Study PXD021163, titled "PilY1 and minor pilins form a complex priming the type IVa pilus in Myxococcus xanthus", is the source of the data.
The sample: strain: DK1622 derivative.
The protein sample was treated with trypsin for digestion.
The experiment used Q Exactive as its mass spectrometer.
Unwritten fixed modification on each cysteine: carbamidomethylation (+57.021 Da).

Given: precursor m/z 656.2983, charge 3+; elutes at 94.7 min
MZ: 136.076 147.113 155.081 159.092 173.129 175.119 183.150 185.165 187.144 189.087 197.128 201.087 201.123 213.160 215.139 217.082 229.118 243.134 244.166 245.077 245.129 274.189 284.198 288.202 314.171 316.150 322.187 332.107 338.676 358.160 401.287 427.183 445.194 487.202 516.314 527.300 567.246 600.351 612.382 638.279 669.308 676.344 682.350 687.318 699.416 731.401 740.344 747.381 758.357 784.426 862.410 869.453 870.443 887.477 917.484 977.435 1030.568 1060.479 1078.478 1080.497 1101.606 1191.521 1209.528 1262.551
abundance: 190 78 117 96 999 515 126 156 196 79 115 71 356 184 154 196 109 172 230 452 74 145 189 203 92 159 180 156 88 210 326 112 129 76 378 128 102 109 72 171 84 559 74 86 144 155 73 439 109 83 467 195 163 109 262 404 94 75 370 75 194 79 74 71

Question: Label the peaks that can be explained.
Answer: a2 173.129, y1 175.119, TD-CO internal 189.087, EA internal 201.087, b2 201.123, EL-CO internal 215.139, TD internal 217.082, LD internal 229.118, EL internal 243.134, DE internal 245.077, y2 288.202, LEA internal 314.171, b3 316.150, TDD internal 332.107, y5++ 338.676, LDE internal 358.160, y3 401.287, b4-H2O 427.183, b4 445.194, DELE internal 487.202, y4 516.314, b6-H2O 669.308, y5 676.344, b6 687.318, b7-H2O 740.344, y6 747.381, b7 758.357, y7 862.410, y8 977.435, y9-H2O 1060.479, y9 1078.478, y10-H2O 1191.521, y10 1209.528, y11-H2O 1262.551

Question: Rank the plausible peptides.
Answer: SLDELEAMTDDACDILR
Match probability: 0.99
Other possibilities: none

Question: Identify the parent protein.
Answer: Serine--tRNA ligase (serS, Q1DAZ4), residues 295 to 311.

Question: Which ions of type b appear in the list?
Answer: b2, b3, b4, b6 and b7.